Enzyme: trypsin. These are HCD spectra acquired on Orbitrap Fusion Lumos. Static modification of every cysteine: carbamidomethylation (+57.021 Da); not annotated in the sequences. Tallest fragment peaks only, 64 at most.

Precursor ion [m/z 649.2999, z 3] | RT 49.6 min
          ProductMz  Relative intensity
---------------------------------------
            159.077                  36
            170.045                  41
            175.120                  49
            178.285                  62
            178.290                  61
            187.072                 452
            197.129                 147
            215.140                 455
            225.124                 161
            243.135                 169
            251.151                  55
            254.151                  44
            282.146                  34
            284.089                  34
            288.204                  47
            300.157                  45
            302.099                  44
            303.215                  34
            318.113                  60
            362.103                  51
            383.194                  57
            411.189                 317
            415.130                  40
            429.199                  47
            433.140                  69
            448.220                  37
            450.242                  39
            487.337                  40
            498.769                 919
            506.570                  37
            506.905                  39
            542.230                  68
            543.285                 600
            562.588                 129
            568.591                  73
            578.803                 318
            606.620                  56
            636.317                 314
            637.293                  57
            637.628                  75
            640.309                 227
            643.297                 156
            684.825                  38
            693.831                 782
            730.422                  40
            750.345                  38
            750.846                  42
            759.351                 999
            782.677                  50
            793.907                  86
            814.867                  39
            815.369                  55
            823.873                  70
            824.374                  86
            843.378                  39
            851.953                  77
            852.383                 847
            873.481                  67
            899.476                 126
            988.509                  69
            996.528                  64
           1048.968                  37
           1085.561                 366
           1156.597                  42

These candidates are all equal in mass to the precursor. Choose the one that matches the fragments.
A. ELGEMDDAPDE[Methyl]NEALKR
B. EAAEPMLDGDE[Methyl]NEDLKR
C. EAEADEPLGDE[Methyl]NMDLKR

Answer A: ELGEMDDAPDE[Methyl]NEALKR. The b and y ion matches total 18 for A, 2 for B and 2 for C.

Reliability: 0.85
Other contenders: ELGEMDDAPDENE[Methyl]ALKR (0.05)
Peaks accounted for (best match): 159.077 int(GE-CO); 175.120 y1; 187.072 int(GE); 215.140 a2; 225.124 b2-H2O; 243.135 b2; 282.146 b3-H2O; 300.157 b3; 302.099 int(DDA); 303.215 y2; 318.113 int(GEM); 362.103 int(MDD); 411.189 b4-H2O; 429.199 b4; 433.140 int(GEMD); 487.337 y4; 542.230 b5-H2O; 543.285 y9++; 568.591 y15+++; 578.803 y10++; 636.317 y11++; 643.297 prec-H2O+++; 684.825 y12-H2O++; 693.831 y12++; 730.422 y6; 750.345 y13-H2O++; 750.846 y13-H2O++ isotope; 759.351 y13++; 814.867 y14-H2O++; 815.369 y14-H2O++ isotope; 823.873 y14++; 824.374 y14++ isotope; 843.378 y15-H2O++; 852.383 y15++; 873.481 y7; 988.509 y8; 1085.561 y9; 1156.597 y10